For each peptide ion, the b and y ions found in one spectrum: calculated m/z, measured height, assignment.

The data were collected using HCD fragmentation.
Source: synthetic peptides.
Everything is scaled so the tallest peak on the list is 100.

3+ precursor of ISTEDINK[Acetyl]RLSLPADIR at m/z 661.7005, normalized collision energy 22
201.12:21 [b2]
286.16:9 [y5²⁺]
288.20:17 [y2]
342.71:1 [y6²⁺]
431.21:2 [b4]
520.81:3 [y9²⁺]
546.24:2 [b5]
550.29:6 [b9²⁺]
571.32:37 [y5]
605.87:7 [y10²⁺]
606.83:10 [b10²⁺]
650.35:18 [b11²⁺]
662.89:21 [y11²⁺]
684.40:9 [y6]
706.89:9 [b12²⁺]
719.43:12 [y12²⁺]
771.44:7 [y7]
776.94:37 [y13²⁺]
841.47:32 [y14²⁺]
848.45:11 [b15²⁺]
891.99:100 [y15²⁺]
935.51:85 [y16²⁺]
1412.77:2 [b12]

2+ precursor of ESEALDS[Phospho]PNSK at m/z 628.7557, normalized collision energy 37
147.11:49 [y1]
217.08:31 [b2]
234.14:16 [y2]
348.19:16 [y3]
445.24:100 [y4]
727.27:32 [y6]

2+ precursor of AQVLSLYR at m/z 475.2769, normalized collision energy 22
175.12:2 [y1]
200.10:100 [b2]
299.17:37 [b3]
338.18:4 [y2]
375.73:2 [y6²⁺]
412.26:5 [b4]
439.76:4 [y7²⁺]
451.27:5 [y3]
538.30:30 [y4]
651.38:49 [y5]
750.45:67 [y6]

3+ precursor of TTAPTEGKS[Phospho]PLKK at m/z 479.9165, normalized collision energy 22
147.11:2 [y1]
203.10:22 [b2]
274.14:2 [b3]
419.23:3 [y7²⁺]
485.34:2 [y4]
534.28:2 [y9²⁺]
582.80:46 [y10²⁺]
618.32:100 [y11²⁺]
668.85:20 [y12²⁺]

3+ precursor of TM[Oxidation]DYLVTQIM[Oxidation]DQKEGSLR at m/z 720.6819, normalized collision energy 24
249.09:32 [b2]
364.12:16 [b3]
527.18:14 [b4]
540.26:5 [y9²⁺]
561.30:5 [y5]
596.80:11 [y10²⁺]
640.26:11 [b5]
660.83:9 [y11²⁺]
711.36:68 [y12²⁺]
739.33:5 [b6]
760.89:55 [y13²⁺]
817.43:43 [y14²⁺]
898.96:32 [y15²⁺]
956.48:100 [y16²⁺]
1030.00:5 [y17²⁺]

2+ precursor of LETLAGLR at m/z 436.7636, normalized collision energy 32
175.12:9 [y1]
243.13:29 [b2]
265.18:1 [y5²⁺]
288.20:1 [y2]
344.18:6 [b3]
345.22:15 [y3]
416.26:40 [y4]
529.35:22 [y5]
630.39:100 [y6]
759.44:25 [y7]

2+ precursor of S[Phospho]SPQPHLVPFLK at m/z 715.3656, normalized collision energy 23
147.11:28 [y1]
260.20:17 [y2]
475.79:9 [y8²⁺]
504.32:100 [y4]
588.35:97 [y10²⁺]
603.39:17 [y5]
631.87:72 [y11²⁺]
926.41:60 [b8]
950.58:53 [y8]
1078.64:31 [y9]
1283.62:17 [b11]

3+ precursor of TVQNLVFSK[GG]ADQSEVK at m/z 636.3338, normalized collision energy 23
147.11:4 [y1]
201.12:29 [b2]
246.18:3 [y2]
329.18:4 [b3]
443.22:2 [b4]
462.26:2 [y4]
509.76:5 [y8²⁺]
553.28:9 [y9²⁺]
556.31:6 [b5]
590.31:3 [y5]
626.81:23 [y10²⁺]
655.38:4 [b6]
676.35:14 [y11²⁺]
705.34:8 [y6]
732.89:6 [y12²⁺]
776.38:11 [y7]
789.91:23 [y13²⁺]
831.41:3 [b14²⁺]
853.94:100 [y14²⁺]
1105.55:6 [y9]
1252.62:7 [y10]

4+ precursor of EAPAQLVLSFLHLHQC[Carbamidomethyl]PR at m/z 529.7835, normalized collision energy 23
201.09:10 [b2]
280.63:2 [y4²⁺]
403.21:2 [y9³⁺]
405.71:2 [y6²⁺]
432.22:11 [y10³⁺]
469.92:24 [y11³⁺]
474.24:8 [y7²⁺]
497.24:8 [b5]
502.94:12 [y12³⁺]
530.78:18 [y8²⁺]
540.63:14 [y13³⁺]
560.26:3 [y4]
583.32:8 [y14³⁺]
604.31:18 [y9²⁺]
607.00:12 [y15³⁺]
610.32:19 [b6]
639.35:86 [y16³⁺]
647.83:73 [y10²⁺]
663.03:2 [y17³⁺]
697.32:3 [y5]
704.37:100 [y11²⁺]
709.39:9 [b7]
710.40:4 [b13²⁺]
753.90:19 [y12²⁺]
810.45:11 [y13²⁺]
874.47:3 [y14²⁺]

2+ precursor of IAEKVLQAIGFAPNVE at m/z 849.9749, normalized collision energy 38
148.06:11 [y1]
185.13:18 [b2]
247.13:19 [y2]
314.17:13 [b3]
361.17:10 [y3]
427.26:7 [b8²⁺]
442.27:17 [b4]
458.22:100 [y4]
483.80:1 [b9²⁺]
512.31:2 [b10²⁺]
529.26:15 [y5]
541.33:33 [b5]
654.42:15 [b6]
782.48:10 [b7]
853.51:18 [b8]
966.60:6 [b9]
1023.62:10 [b10]
1170.69:3 [b11]
1241.73:4 [b12]